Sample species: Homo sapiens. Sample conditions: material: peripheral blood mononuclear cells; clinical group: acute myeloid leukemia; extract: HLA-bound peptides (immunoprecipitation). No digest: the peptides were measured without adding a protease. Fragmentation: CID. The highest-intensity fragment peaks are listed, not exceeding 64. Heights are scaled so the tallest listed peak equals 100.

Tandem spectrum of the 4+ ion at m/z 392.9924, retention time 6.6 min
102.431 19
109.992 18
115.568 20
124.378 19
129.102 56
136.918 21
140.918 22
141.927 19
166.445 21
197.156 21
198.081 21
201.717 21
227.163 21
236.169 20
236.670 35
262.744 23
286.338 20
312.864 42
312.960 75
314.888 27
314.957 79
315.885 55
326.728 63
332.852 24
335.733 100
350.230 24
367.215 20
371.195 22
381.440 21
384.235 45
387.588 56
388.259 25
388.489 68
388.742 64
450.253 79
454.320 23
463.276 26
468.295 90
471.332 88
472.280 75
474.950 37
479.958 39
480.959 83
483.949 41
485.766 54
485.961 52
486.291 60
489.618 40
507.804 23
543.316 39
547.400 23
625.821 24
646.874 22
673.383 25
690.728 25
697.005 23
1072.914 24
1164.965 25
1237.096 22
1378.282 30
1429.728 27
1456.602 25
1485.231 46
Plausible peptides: {"LNKKAASGEAKPKVK": 0.99}
Mods: none
Formula: C69H125N21O20
Explained intensity: 35%
Bond coverage: 8 of 14
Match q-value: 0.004
Protein: Histone H1.2 (H1-2, P16403)
Protein positions: 107-121
Species: Homo sapiens
Precursor neutral mass: 1567.940 Da
Interpreted peaks: {"471.332": "y4", "236.169": "y4^2", "335.733": "y6^2 +AK", "472.280": "y9^2 +SGE", "507.804": "y10^2 +A", "543.316": "y11^2 +A", "485.961": "y14^3 +NKK", "450.253": "b9^2", "485.766": "b10^2 +A", "474.950": "b14^3", "129.102": "y1-H2O", "463.276": "y9-H2O^2", "388.489": "precursor-H2O^4", "388.742": "precursor-NH3^4", "486.291": "y14^3 iso1"}